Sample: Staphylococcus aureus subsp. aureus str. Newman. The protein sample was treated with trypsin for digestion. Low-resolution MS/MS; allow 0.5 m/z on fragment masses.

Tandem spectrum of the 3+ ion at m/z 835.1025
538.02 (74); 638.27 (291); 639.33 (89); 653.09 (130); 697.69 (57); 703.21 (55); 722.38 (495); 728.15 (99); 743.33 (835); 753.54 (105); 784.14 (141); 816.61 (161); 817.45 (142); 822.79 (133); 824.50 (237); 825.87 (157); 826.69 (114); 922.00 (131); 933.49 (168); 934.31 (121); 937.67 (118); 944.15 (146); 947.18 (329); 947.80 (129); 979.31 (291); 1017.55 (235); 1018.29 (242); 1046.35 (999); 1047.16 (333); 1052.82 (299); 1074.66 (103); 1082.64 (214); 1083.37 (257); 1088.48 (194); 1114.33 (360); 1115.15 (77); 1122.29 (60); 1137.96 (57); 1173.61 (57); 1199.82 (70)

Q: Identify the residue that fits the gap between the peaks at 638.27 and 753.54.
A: Delta = 115.27; match: aspartate (D) (residue mass 115.03).

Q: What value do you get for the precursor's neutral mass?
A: The m/z less the proton mass (1.00728), all multiplied by 3, is 2502.286 Da.

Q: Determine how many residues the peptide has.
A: Its length is 21 residues.

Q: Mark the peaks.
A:
- y5, 638.27
- y6, 753.54
- y7, 824.50
- y8, 937.67
- y9, 1074.66
- y9++, 538.02
- y11++, 653.09
- y17++, 1017.55
- y18++, 1046.35
- y18+++, 697.69
- y19++, 1114.33
- y19+++, 743.33
- b10, 1199.82
- b13++, 784.14
- b16++, 933.49
- y5 M+1, 639.33

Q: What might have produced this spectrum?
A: YLK[Label:13C(6)15N(2)]GPYLQLDTEHLADLNPER[Label:13C(6)15N(4)]
ID confidence: 0.99

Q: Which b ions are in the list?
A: b10, b13 and b16.

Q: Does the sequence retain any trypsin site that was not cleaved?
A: None.

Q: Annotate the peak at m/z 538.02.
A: The ion observed at m/z 538.02 is y9++. It represents the last 9 residues (HLADLNPER), charge 2+.

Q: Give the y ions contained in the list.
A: y5, y6, y7, y8, y9, y11, y17, y18 and y19.